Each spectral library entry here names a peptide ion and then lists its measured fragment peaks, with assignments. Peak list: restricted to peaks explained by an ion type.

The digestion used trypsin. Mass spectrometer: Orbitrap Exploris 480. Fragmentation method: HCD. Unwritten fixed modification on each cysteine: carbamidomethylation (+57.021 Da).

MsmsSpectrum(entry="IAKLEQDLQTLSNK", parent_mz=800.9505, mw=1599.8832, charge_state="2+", mz=[101.071,129.102,130.086,147.113,157.133,185.128,200.139,243.134,244.129,261.156,313.223,331.163,348.187,398.309,408.296,426.306,442.267,461.271,562.319,627.356,673.353,683.411,690.379,699.888,708.888,735.899,736.394,744.407,744.908,791.946,792.441,798.435,803.462,911.519,918.488,1028.533,1039.578,1046.547,1122.609,1140.618,1157.586,1175.590,1235.698,1253.704,1271.658,1288.674,1340.740,1341.743,1416.780], relInt=[3,100,5,13,6,6,15,2,3,12,12,2,25,2,8,24,2,8,15,3,4,4,8,3,38,2,2,16,17,7,14,7,11,4,13,3,5,20,3,6,4,37,2,6,3,32,3,3,4], ann=["Imm-Q","y(1)-H2O","y(1)-NH3","y(1)","a(2)","b(2)","internal AK","internal LE","y(2)-NH3","y(2)","b(3)","y(3)-NH3","y(3)","a(4)","b(4)-H2O","b(4)","internal AKLE","y(4)","y(5)","b(11) 2+","y(6)-NH3","b(6)","y(6)","y(12)-H2O 2+","y(12) 2+","y(13)-NH3 2+","y(13)-NH3 2+ isotope","y(13) 2+","y(13) 2+ isotope","precursor-H2O 2+","precursor-NH3 2+","b(7)","y(7)","b(8)","y(8)","y(9)-H2O","b(9)","y(9)","b(10)-H2O","b(10)","y(10)-H2O","y(10)","b(11)-H2O","b(11)","y(11)-NH3","y(11)","b(12)","b(12) isotope","y(12)"])
Confidence: 0.99

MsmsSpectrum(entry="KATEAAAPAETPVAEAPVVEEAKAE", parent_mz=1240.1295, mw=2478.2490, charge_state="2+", mz=[347.193,418.232,501.264,572.305,615.346,625.323,643.339,676.320,775.392,811.441,940.477,971.504,1041.520,1042.538,1058.543,1166.603,1171.585,1231.123,1237.643,1437.738,1438.741,1508.760,1539.769,1836.928], relInt=[12,11,11,22,10,16,100,11,9,9,15,26,32,23,7,24,7,23,11,11,28,27,11,73], ann=["y(3)","y(4)","b(5)","b(6)","a(7)","b(7)-H2O","b(7)","y(6)","y(7)","b(9)","b(10)","y(9)","b(11)","y(10)","b(22)-NH3 2+","b(24) 2+","y(11)","precursor-H2O 2+","b(13)","b(15)","y(14)","b(16)","y(15)","y(18)"])
Confidence: 0.99

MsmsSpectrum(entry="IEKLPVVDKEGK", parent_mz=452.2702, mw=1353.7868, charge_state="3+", mz=[101.107,102.055,129.102,130.086,147.113,169.134,183.149,197.128,204.134,211.145,215.139,222.627,240.134,242.187,243.134,244.130,258.144,282.180,288.654,291.185,315.165,333.175,338.188,353.219,371.229,373.174,411.225,436.248,461.272,466.300,468.278,472.238,484.311,492.789,556.840,558.286,576.298,581.361,612.357,621.357,657.353,668.362,675.366,680.433,774.437,853.479,871.487,984.563], relInt=[3,7,100,10,17,8,6,7,11,3,29,3,21,5,18,4,10,3,4,10,5,7,7,9,27,3,4,37,13,7,6,3,11,12,22,4,31,9,13,14,7,7,48,9,13,4,72,11], ann=["Imm-K","Imm-E","y(1)-H2O","y(1)-NH3","y(1)","internal PV-CO","internal LP-CO","internal PV","y(2)","internal LP","a(2)","y(4)-NH3 2+","internal EK-H2O","internal KL","b(2)","internal DK","internal EK","b(5)-H2O 2+","y(5) 2+","b(5) 2+","y(3)-H2O","y(3)","y(6) 2+","b(3)-H2O","b(3)","internal DKE","internal PVVD","y(8) 2+","y(4)","b(4)-H2O","internal EKLP","internal VDKE","b(4)","y(9) 2+","y(10) 2+","y(5)-H2O","y(5)","b(5)","y(11)-H2O 2+","y(11) 2+","y(6)-H2O","internal PVVDKE","y(6)","b(6)","y(7)","y(8)-H2O","y(8)","y(9)"])
Confidence: 0.99

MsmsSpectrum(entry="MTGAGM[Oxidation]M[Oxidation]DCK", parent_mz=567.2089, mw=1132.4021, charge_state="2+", mz=[104.053,129.102,130.086,133.043,147.113,205.101,233.095,272.106,290.116,307.143,387.136,422.171,501.686,535.209,558.194,558.686,569.206,709.262,773.259,837.323,844.304,901.315,1002.366], relInt=[68,100,34,11,82,63,42,19,17,84,12,23,23,14,29,11,21,23,38,59,10,62,29], ann=["Imm-M","y(1)-H2O","y(1)-NH3","Imm-C(cam)","y(1)","a(2)","b(2)","b(3)-H2O","b(3)","y(2)","y(6) 2+","y(3)","y(9) 2+","precursor-CH4SO 2+","precursor-H2O 2+","precursor-NH3 2+","y(4)","y(6)-CH4SO","y(6)","y(8)-CH4SO","y(7)","y(8)","y(9)"])
Confidence: 0.95

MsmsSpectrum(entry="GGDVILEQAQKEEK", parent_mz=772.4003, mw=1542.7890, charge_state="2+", mz=[101.071,102.055,129.102,130.086,147.113,230.077,258.144,276.155,301.150,329.145,371.191,387.187,405.198,414.235,442.228,527.318,533.292,551.789,555.313,608.332,657.865,661.350,684.354,715.377,732.387,843.416,860.446,883.455,971.479,972.470,989.490,1085.551,1102.573,1215.656,1268.646], relInt=[6,6,86,22,57,32,10,14,66,70,7,8,7,21,40,8,14,12,11,23,16,10,8,6,23,14,28,6,8,6,65,8,100,40,14], ann=["Imm-Q","Imm-E","y(1)-H2O","y(1)-NH3","y(1)","b(3)","y(2)-H2O","y(2)","a(4)","b(4)","internal LEQ","y(3)-H2O","y(3)","a(5)","b(5)","a(6)","y(4)","y(9) 2+","b(6)","y(10) 2+","y(11) 2+","y(5)","b(7)","y(12) 2+","y(6)","y(7)-NH3","y(7)","b(9)","y(8)-H2O","y(8)-NH3","y(8)","y(9)-NH3","y(9)","y(10)","b(12)"])
Confidence: 0.99

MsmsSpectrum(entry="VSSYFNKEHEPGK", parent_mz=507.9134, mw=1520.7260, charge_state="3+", mz=[102.055,110.072,120.081,129.102,130.086,136.076,147.113,159.113,187.107,204.134,301.187,412.220,543.276,624.804,668.322,679.310,702.834,703.329,711.837], relInt=[27,6,6,100,12,48,22,10,8,4,23,5,11,7,20,5,4,7,34], ann=["Imm-E","Imm-H","Imm-F","y(1)-H2O","y(1)-NH3","Imm-Y","y(1)","a(2)","b(2)","y(2)","y(3)","y(4)-H2O","y(9) 2+","y(10) 2+","y(11) 2+","y(6)-NH3","y(12)-H2O 2+","y(12)-NH3 2+","y(12) 2+"])
Confidence: 0.90